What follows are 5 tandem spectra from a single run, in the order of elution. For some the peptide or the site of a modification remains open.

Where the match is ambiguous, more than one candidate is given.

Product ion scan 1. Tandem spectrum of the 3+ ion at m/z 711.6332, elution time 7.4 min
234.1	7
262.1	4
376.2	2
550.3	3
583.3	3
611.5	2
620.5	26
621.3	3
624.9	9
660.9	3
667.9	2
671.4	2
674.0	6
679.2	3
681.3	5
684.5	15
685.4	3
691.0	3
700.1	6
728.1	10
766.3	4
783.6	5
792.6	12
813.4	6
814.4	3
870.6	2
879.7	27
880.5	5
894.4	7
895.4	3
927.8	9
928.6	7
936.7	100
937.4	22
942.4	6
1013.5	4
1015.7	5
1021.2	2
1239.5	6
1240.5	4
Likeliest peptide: (cam)-GFNC(pam)ESKPEAEETC(pam)FDK 70%
Fragment annotation:
234.1	a2
376.2	b3
550.3	b4
583.3	y4
620.5	y10²⁺
624.9	y15³⁺
660.9	b11²⁺
679.2	b5
684.5	y11²⁺
728.1	y12²⁺
766.3	b6
792.6	y13²⁺
813.4	y6
814.4	y6 iso1
879.7	y14²⁺
894.4	b7
895.4	b7 iso1
936.7	y15²⁺ or b15²⁺
942.4	y7
1013.5	y8
1239.5	y10
1240.5	y10 iso1

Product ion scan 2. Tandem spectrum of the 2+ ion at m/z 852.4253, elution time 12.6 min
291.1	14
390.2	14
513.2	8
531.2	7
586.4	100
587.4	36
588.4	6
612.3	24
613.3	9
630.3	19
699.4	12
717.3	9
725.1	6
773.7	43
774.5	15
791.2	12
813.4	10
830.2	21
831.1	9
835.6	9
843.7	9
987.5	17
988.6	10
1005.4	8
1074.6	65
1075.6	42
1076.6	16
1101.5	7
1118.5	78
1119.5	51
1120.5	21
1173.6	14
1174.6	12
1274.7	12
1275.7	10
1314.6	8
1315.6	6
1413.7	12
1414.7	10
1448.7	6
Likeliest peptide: (cam)-TPC(pam)TVSC(pam)NIPVVSGK 85%
Chemical formula: C71H122N20O24S2
Error: -1.3 ppm
Fragment annotation:
291.1	y3
390.2	y4
513.2	b4-H2O
531.2	b4
586.4	y6
587.4	y6 iso1
612.3	b5-H2O
613.3	b5-H2O iso1
630.3	b5
699.4	y7
717.3	b6
725.1	y13²⁺
773.7	y14²⁺
813.4	y8
843.7	parent-H2O²⁺
987.5	y9
988.6	y9 iso1
1005.4	b8
1074.6	y10
1075.6	y10 iso1
1101.5	b9-NH3
1118.5	b9
1119.5	b9 iso1
1173.6	y11
1174.6	y11 iso1
1274.7	y12
1275.7	y12 iso1
1314.6	b11
1315.6	b11 iso1
1413.7	b12
1414.7	b12 iso1
1448.7	y13

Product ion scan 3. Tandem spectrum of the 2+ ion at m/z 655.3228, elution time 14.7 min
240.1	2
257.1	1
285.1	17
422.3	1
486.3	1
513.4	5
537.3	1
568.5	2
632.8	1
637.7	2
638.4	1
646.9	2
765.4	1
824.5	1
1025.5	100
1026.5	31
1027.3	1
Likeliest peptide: (cam)-VQPYLDDFQK 35%
Fragment annotation:
285.1	b2
422.3	y3
513.4	y8²⁺
537.3	y4
1025.5	y8
1026.5	y8 iso1

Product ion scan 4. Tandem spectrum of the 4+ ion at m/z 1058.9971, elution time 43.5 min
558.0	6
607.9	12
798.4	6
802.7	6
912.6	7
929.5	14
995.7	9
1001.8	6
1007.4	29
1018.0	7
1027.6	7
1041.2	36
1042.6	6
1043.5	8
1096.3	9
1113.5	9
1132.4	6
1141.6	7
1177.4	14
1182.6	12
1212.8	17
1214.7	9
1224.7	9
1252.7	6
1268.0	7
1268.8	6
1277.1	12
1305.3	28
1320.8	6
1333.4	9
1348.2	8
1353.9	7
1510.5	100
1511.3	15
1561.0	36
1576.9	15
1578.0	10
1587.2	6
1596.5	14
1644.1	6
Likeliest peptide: (cam)-AC(pam)LQNSAIIATPEQLQAAYEDGFHQC(pam)DAGWLADQTVR 35%
Fragment annotation:
798.4	b7-H2O
802.7	y7
912.6	b8-NH3
929.5	b8
995.7	y17²⁺
1007.4	y26³⁺
1027.6	y9-H2O
1041.2	y27³⁺
1042.6	b9
1113.5	b10
1141.6	y19²⁺
1177.4	y20²⁺
1212.8	y21²⁺
1214.7	b11
1224.7	y33-H2O³⁺
1333.4	y23²⁺
1510.5	y26²⁺
1561.0	y27²⁺
1587.2	y28-H2O²⁺
1596.5	y28²⁺

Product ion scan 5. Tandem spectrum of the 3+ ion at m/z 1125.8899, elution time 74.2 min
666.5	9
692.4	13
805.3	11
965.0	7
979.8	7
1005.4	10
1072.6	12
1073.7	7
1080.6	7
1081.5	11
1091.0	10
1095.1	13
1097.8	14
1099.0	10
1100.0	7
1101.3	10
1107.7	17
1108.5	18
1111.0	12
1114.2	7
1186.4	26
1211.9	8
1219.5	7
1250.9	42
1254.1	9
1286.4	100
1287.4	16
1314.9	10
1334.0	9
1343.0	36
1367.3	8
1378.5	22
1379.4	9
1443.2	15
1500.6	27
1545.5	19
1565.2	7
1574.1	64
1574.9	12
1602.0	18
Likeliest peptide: (cam)-TAFDEAIAELDTLSEESYKDSTLIM(ox)QLLR 30%
Fragment annotation:
692.4	b6
805.3	b7
965.0	y16²⁺
1005.4	b9
1186.4	y20²⁺
1250.9	y21²⁺
1286.4	y22²⁺
1334.0	y11 or y23-H2O²⁺
1343.0	y23²⁺
1378.5	y24²⁺
1443.2	y25²⁺
1500.6	y26²⁺
1574.1	y27²⁺

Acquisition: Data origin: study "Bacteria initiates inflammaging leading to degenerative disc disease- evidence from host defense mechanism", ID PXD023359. Species sampled: Homo sapiens. Proteins were digested with trypsin. For these measurements the instrument was LTQ Orbitrap Velos and fragmentation was done by CID. Fragment masses are of low resolution, good to about 0.5 m/z.